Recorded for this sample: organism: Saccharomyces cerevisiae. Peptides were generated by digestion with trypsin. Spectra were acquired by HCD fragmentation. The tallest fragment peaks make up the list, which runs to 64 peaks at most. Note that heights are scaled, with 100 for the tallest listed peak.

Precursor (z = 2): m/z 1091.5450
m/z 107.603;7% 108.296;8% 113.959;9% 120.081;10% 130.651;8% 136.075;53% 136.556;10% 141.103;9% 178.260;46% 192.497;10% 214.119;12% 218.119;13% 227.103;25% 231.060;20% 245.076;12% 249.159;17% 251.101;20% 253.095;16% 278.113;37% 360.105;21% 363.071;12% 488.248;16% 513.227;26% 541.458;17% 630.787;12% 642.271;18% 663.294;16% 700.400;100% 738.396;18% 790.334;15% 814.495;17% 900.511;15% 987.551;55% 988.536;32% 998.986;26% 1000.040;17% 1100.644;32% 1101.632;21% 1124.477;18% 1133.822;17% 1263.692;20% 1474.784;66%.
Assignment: YNFGPEPNYISSLPNQTLK
ID confidence: fairly high
Competing matches: none
Formula: C100H148N24O31 | Theoretical neutral mass: 2181.0742 Da | Explained intensity: 45% | Bonds covered: 7 of 18 | Peptide ends: one end was not made by the enzyme
Peaks accounted for:
700.40	y6
1474.78	y13
987.55	y9
136.08	immonium Y
278.11	b2
1100.64	y10
227.10	internal PE
1263.69	y11
488.25	internal PNYI
900.51	y8
120.08	immonium F